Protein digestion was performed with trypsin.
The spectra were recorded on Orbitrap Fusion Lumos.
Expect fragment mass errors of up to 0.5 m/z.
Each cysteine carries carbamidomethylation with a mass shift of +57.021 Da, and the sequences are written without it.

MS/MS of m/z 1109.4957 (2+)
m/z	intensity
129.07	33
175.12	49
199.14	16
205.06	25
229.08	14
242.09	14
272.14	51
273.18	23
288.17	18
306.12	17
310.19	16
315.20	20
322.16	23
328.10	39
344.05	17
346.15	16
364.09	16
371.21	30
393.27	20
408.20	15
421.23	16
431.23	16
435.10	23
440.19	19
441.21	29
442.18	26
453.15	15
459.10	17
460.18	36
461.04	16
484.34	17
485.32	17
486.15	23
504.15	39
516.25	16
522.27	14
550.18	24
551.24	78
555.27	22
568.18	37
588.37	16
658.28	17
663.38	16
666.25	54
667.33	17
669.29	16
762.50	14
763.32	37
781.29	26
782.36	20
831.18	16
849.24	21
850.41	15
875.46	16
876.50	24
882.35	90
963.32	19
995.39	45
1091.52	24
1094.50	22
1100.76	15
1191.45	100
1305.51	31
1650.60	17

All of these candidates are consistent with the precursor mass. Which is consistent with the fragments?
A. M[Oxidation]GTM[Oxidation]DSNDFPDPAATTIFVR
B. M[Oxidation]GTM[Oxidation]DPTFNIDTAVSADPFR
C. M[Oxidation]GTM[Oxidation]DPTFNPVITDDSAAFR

Choice C, M[Oxidation]GTM[Oxidation]DPTFNPVITDDSAAFR. b and y ion matches: 8 for A, 10 for B and 16 for C.

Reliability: 0.99
Peak assignments: 175.12 y1, 322.16 y2, 393.27 y3, 551.24 y5, 666.25 y6, 781.29 y7, 882.35 y8, 995.39 y9, 1094.50 y10, 1191.45 y11, 1305.51 y12, 205.06 b2, 306.12 b3, 453.15 b4, 568.18 b5, 763.32 y7-H2O, 288.17 b3-H2O, 435.10 b4-H2O, 550.18 b5-H2O, 1650.60 b15-NH3, 1100.76 p-H2O++, 667.33 y6 isotope